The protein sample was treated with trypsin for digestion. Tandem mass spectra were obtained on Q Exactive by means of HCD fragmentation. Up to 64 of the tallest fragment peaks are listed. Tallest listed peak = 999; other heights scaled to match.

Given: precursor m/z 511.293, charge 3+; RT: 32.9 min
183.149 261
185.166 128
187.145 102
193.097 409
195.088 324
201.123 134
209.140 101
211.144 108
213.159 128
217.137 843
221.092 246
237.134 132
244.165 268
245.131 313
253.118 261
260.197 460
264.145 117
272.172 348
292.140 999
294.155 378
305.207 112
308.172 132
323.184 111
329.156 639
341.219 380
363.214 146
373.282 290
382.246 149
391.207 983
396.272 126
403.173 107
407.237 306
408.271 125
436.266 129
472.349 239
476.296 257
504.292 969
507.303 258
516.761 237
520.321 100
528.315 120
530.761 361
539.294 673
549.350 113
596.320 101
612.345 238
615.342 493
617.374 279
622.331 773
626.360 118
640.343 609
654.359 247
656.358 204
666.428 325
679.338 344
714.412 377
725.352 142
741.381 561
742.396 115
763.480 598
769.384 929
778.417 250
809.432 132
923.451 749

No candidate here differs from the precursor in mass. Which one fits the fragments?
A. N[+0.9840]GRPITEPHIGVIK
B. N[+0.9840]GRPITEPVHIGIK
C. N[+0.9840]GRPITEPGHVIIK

C, namely N[+0.9840]GRPITEPGHVIIK. Matched b and y ions stand at 8 for A, 8 for B and 14 for C.

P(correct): 0.98
Matched peaks: 260.197 = y2, 373.282 = y3, 187.145 = y3^2, 472.349 = y4, 305.207 = y5^2, 666.428 = y6, 763.480 = y7, 382.246 = y7^2, 329.156 = b3, 539.294 = b5, 640.343 = b6, 769.384 = b7, 923.451 = b9, 530.761 = b10^2, 622.331 = b6-H2O, 612.345 = a6, 292.140 = internal PGH, 294.155 = internal GHV, 391.207 = internal PGHV, 407.237 = internal GHVI, 504.292 = internal PGHVI, 617.374 = internal PGHVII